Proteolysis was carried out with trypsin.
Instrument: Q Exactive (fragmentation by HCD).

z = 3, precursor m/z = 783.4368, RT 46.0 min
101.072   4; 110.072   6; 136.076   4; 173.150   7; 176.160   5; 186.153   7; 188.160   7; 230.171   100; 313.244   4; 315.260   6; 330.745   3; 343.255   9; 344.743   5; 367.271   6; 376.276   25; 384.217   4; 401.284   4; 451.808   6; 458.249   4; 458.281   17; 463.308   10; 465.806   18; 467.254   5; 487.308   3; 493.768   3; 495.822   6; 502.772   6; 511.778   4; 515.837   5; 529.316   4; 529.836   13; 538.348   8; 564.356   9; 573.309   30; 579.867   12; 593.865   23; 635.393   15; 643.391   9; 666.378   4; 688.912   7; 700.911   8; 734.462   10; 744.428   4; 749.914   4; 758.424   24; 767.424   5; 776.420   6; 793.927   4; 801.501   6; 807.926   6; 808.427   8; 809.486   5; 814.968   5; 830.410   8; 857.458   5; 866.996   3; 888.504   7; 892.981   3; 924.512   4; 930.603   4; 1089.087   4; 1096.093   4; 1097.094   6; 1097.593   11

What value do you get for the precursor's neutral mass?
2347.289 Da. Working: subtract the proton mass 1.00728 from the m/z, then multiply by 3.

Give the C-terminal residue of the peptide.
Lysine (K).

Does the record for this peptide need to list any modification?
Yep: a TMT 6/10/11-plex tag on the N-terminus, a TMT 6/10/11-plex tag on K10 and a TMT 6/10/11-plex tag on K15.

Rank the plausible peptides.
(tmt)-LDDAGEYTYK(tmt)VATSK(tmt)
Conf.: very strong, 99%

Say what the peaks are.
376.276 [y1], 463.308 [y2], 564.356 [y3], 635.393 [y4], 734.462 [y5], 888.504 [y12++], 343.255 [b1], 458.281 [b2], 573.309 [b3], 830.410 [b6], 807.926 [b10++], 857.458 [b11++], 892.981 [b12++], 315.260 [a1], 136.076 [imm(Y)], 230.171 [whole tag], 808.427 [b10++ isotope]

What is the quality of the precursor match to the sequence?
The deviation from the calculated m/z of 783.4366 is +0.3 ppm.